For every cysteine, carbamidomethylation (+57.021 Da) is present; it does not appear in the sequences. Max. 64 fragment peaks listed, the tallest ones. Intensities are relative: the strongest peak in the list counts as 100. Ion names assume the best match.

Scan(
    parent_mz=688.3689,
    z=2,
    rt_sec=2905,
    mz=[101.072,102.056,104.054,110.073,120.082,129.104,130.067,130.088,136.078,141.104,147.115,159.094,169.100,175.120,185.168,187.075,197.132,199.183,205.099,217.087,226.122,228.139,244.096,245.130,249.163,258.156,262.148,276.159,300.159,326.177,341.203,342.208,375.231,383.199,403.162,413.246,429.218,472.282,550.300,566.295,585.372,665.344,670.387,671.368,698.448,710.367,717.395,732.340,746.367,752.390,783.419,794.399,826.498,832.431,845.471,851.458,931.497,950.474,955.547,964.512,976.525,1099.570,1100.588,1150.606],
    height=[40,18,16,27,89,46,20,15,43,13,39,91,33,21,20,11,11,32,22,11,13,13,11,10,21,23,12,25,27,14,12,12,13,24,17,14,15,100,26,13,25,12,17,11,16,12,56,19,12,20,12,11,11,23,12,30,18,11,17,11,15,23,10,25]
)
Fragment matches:
147.115: y1 +K
276.159: y2 +E
375.231: y3 +V
472.282: y4 +P
585.372: y5 +L
698.448: y6 +L
826.498: y7 +Q
955.547: y8 +E
205.099: b2 +FG
1100.588: b10
129.104: y1-H2O
130.088: y1-NH3
403.162: b4-H2O
326.177: int PVE
101.072: imm. Q
102.056: imm. E
120.082: imm. F
Putative peptide: FGSEEQLLPVEK
Posterior probability: 99%
Precursor error: +14.6 ppm
Matched intensity: 35%
Backbone bonds with an ion: 9 of 11
Protein's organism: Homo sapiens
Neutral mass: 1374.723 Da
Cleavage: one end was not made by the enzyme

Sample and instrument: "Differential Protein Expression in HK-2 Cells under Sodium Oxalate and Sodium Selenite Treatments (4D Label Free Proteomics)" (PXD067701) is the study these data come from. Material from Homo sapiens was analysed. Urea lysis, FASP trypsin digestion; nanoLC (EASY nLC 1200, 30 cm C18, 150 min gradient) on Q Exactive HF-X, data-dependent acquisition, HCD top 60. Sample conditions: strain: HK-2; material: cells. The proteins underwent trypsin digestion. How were the ions fragmented? By HCD.